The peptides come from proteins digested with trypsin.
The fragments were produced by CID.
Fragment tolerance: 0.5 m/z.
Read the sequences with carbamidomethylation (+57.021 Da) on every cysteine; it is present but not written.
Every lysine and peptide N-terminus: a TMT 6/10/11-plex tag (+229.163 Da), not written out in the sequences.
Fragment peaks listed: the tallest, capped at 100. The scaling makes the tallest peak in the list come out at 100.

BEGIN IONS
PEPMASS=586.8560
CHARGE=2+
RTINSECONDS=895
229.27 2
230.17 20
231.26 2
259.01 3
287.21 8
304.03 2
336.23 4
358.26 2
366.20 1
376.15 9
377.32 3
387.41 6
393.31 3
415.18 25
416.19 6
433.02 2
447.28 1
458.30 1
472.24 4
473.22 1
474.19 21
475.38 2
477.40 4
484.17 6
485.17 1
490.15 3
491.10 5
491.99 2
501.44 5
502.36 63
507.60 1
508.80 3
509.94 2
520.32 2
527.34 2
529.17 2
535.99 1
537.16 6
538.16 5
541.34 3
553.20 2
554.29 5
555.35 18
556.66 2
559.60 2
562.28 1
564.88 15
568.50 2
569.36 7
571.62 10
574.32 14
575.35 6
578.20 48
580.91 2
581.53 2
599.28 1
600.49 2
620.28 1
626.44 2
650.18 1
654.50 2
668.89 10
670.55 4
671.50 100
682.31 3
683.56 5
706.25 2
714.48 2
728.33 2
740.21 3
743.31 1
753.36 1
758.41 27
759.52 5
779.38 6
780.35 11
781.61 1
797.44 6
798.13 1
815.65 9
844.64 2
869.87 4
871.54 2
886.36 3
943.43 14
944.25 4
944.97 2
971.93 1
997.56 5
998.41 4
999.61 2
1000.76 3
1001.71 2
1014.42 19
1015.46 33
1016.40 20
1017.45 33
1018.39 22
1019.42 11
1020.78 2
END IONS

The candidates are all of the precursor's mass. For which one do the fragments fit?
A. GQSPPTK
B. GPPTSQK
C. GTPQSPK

Choice A, GQSPPTK. Count of matched b and y ions: 12 for A, 5 for B and 7 for C.

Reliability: 99%
Marked peaks: 376.15 y1; 477.40 y2; 574.32 y3; 671.50 y4; 758.41 y5; 886.36 y6; 287.21 b1; 415.18 b2; 502.36 b3; 797.44 b6; 358.26 y1-H2O; 484.17 b3-H2O; 779.38 b6-H2O; 780.35 b6-NH3; 259.01 a1; 474.19 a3; 578.20 parent-H2O^2+; 377.32 y1 isotope; 416.19 b2 isotope; 575.35 y3 isotope; 759.52 y5 isotope